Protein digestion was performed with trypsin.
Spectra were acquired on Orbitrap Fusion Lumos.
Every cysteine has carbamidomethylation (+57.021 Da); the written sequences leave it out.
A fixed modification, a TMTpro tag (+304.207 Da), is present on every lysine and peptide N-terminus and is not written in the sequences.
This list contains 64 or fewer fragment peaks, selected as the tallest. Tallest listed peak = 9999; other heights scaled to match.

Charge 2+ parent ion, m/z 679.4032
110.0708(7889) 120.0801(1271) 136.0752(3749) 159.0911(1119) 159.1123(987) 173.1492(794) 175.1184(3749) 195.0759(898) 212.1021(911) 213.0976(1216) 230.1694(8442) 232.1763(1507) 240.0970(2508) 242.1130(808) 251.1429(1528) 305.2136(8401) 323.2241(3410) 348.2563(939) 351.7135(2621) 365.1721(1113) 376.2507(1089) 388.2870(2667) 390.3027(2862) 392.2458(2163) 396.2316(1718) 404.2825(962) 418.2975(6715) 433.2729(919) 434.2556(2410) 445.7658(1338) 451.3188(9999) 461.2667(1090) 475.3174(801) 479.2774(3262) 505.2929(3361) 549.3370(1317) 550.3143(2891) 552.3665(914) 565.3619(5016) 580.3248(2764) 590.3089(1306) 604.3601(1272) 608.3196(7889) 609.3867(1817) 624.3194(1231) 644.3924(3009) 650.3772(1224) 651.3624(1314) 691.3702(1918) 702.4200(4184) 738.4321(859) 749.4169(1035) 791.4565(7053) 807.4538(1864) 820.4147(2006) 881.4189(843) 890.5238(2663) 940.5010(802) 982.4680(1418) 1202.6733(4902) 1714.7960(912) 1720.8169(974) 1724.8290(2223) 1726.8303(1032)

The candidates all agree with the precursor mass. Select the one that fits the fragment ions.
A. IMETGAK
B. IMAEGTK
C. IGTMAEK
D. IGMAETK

B = IMAEGTK. Matched b and y fragment ions: 4 for A, 8 for B, 4 for C and 5 for D.

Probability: 0.99
Annotation:
y1: 451.3188
y2: 552.3665
y3: 609.3867
y4: 738.4321
y6: 940.5010
b1: 418.2975
b2: 549.3370
b4: 749.4169
y5-18: 791.4565
y5-18^2: 396.2316
a1: 390.3027
whole tag: 305.2136